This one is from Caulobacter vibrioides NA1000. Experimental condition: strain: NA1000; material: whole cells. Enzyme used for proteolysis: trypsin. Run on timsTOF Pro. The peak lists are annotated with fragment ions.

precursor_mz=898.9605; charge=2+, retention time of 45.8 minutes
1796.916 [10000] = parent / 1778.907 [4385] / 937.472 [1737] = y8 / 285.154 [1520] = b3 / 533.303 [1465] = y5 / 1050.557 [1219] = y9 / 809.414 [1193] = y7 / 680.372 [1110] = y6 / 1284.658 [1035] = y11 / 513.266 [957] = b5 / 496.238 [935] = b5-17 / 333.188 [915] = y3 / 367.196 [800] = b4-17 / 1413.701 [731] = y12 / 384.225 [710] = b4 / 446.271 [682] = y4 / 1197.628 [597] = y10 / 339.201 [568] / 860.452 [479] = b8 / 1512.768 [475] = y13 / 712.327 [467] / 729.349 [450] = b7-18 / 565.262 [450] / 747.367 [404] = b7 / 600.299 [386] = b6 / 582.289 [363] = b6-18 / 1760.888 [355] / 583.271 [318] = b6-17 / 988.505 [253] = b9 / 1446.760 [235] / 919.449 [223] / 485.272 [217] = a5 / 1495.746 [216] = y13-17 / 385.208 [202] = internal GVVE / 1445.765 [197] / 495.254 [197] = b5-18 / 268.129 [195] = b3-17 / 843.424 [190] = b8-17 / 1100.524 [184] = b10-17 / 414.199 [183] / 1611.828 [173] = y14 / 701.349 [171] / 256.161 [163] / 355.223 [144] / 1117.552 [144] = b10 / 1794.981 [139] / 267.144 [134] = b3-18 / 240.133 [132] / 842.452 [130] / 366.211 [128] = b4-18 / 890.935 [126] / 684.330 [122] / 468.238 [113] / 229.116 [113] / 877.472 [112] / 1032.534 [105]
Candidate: QGVVESFLQEFSLGTR (0.99)
Formula: C80H125N21O26
Explained intensity: 78%
Cleavages seen: 12 of 15
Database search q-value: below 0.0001